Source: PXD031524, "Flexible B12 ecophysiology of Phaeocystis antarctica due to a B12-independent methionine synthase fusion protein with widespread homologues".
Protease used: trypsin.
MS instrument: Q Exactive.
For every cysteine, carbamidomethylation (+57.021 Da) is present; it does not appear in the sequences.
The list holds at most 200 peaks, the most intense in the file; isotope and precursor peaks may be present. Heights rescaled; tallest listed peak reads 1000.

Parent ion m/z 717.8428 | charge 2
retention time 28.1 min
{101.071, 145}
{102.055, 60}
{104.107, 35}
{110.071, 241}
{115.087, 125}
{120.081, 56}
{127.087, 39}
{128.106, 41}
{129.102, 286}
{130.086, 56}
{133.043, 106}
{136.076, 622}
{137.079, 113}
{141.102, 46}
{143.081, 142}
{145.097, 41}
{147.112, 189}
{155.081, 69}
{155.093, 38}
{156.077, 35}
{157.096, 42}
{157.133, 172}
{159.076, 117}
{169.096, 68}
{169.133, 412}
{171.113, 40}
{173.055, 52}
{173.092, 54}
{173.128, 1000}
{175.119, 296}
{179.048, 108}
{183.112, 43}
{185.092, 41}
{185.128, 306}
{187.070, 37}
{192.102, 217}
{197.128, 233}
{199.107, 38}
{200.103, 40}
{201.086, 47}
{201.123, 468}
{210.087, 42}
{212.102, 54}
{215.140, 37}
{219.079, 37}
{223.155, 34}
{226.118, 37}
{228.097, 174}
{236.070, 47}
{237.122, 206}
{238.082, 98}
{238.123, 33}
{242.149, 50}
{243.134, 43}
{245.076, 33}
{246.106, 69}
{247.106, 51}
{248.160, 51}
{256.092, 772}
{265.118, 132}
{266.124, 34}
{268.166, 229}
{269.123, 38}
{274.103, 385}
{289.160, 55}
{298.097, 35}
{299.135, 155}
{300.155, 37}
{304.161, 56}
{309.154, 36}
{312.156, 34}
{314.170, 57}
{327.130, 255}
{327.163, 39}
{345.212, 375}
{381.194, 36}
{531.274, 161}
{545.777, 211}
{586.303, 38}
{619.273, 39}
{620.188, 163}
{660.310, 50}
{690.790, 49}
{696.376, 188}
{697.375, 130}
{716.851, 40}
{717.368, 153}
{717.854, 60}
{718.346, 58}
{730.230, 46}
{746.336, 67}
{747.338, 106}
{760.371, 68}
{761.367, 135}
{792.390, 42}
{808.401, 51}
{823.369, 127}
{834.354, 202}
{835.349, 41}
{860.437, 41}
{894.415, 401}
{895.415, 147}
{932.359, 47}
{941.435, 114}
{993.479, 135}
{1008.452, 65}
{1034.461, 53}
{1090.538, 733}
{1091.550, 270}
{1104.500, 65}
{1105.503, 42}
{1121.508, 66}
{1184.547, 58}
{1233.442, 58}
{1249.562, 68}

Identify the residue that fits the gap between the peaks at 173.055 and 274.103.
That is a gap of 101.048, so it matches threonine (T) (residue mass 101.048).

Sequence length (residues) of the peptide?
Length: 14 residues.

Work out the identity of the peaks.
147.112  y1 +K
248.160  y2 +T
345.212  y3 +P
531.274  y5 +GE
660.310  y6 +E
894.415  y8 +AY
993.479  y9 +V
1090.538  y10 +P
545.777  y10²⁺
173.055  b2 +DG
274.103  b3 +T
129.102  y1-H2O
130.086  y1-NH3
256.092  b3-H2O
327.130  b4-H2O
246.106  a3
268.166  int. APV
327.163  int. GTAP
102.055  imm E
136.076  imm Y
137.079  imm Y 13C
895.415  y8 13C
1091.550  y10 13C

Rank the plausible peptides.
{"DGTAPVAYEGEPTK": "near certain, 99%"}

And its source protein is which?
Endoplasmic reticulum resident protein 29 C-terminal domain-containing protein (PANT1444_LOCUS6485, A0A7S0HJ98), residues 149 to 162.